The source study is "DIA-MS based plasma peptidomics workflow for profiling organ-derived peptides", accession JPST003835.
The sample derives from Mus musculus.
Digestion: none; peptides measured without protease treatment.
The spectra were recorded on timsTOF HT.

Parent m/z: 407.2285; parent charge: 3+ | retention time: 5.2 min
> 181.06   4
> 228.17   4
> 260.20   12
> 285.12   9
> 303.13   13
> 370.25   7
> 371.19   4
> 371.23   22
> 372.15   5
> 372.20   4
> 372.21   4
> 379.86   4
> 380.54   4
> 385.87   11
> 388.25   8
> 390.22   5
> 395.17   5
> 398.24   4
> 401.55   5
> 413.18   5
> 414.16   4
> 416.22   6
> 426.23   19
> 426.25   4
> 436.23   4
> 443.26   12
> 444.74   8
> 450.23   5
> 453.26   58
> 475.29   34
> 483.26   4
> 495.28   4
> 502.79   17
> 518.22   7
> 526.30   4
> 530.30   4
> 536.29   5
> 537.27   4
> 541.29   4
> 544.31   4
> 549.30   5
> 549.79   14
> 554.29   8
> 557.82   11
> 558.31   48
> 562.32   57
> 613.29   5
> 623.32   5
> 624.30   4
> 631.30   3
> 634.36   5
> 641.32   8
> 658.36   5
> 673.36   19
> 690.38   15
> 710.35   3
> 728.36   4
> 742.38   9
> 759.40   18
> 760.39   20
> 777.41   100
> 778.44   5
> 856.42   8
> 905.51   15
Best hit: SQVKSQSSQLK (99%)
Theoretical neutral mass: 1218.6568 Da
Matched intensity: 75%
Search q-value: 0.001
Neutral mass: 1218.664 Da
Fragment annotation:
m/z 260.20: y2
m/z 388.25: y3
m/z 475.29: y4
m/z 562.32: y5
m/z 690.38: y6
m/z 777.41: y7
m/z 905.51: y8
m/z 453.26: y8²⁺
m/z 502.79: y9²⁺
m/z 443.26: b4
m/z 530.30: b5
m/z 658.36: b6
m/z 370.25: y3-H2O
m/z 371.23: y3-NH3
m/z 544.31: y5-H2O
m/z 673.36: y6-NH3
m/z 759.40: y7-H2O
m/z 760.39: y7-NH3
m/z 444.74: y8-NH3²⁺
m/z 557.82: y10-H2O²⁺
m/z 558.31: y10-NH3²⁺
m/z 426.23: b4-NH3
m/z 641.32: b6-NH3
m/z 728.36: b7-NH3
m/z 401.55: precursor-NH3³⁺
m/z 285.12: internal SQS-H2O
m/z 303.13: internal SQS
m/z 416.22: internal SSQL